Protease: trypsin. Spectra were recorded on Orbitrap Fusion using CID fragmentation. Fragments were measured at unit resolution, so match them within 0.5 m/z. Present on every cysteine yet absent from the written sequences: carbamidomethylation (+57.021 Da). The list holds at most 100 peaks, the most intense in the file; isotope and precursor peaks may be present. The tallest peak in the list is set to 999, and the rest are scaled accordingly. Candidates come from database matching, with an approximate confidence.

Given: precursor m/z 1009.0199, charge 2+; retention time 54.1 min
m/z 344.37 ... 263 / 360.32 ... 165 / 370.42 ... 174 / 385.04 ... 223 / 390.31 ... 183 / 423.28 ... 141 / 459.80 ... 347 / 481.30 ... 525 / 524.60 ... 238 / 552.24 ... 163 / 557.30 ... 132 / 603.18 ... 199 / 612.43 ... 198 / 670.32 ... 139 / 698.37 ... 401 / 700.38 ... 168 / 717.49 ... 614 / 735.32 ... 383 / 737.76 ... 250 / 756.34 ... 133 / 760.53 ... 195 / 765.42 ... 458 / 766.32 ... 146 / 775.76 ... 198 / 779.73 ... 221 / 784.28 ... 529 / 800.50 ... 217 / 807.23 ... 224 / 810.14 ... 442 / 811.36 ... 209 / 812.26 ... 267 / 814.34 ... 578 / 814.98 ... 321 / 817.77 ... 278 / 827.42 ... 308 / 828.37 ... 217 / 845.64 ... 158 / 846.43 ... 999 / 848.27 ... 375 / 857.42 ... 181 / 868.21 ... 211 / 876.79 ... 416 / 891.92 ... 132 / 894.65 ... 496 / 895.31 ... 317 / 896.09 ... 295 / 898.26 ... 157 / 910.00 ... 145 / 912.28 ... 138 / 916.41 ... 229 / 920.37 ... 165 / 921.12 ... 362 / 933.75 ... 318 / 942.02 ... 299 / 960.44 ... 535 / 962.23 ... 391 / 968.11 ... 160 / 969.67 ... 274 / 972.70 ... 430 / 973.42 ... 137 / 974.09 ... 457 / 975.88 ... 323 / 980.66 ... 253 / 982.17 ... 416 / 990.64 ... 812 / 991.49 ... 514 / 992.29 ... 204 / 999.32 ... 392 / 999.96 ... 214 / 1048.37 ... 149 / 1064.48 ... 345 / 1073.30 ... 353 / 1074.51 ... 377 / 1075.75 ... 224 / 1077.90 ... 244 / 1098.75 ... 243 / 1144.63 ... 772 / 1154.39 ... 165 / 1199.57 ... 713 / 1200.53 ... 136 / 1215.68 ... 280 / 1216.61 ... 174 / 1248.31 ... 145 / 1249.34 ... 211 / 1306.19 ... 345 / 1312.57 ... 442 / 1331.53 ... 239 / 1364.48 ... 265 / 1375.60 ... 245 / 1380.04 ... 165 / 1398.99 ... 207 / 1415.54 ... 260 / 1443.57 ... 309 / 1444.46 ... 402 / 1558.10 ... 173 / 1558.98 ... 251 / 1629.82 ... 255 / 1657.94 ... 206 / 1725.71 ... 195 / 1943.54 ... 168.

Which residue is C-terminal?
Arginine (R).

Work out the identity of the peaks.
360.32 -> y3, 557.30 -> b5-NH3, 603.18 -> y6, 670.32 -> b6-NH3, 700.38 -> y7-NH3, 717.49 -> y7, 845.64 -> y8 or a8, 960.44 -> y9, 980.66 -> y18 2+, 999.96 -> precursor-H2O 2+, 1073.30 -> y10, 1144.63 -> y11, 1215.68 -> y12, 1216.61 -> y12 isotope, 1443.57 -> y14, 1657.94 -> b16

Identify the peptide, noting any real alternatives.
GQQFILDAALDKNAGDANR
Certainty: almost certain, 99%
Could also be: none found

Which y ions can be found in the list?
y3, y6, y7, y9, y10, y11, y12, y14 and y18.

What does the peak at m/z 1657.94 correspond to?
Ion b16 is the peak at m/z 1657.94: the first 16 residues (GQQFILDAALDKNAGD), charge 1+.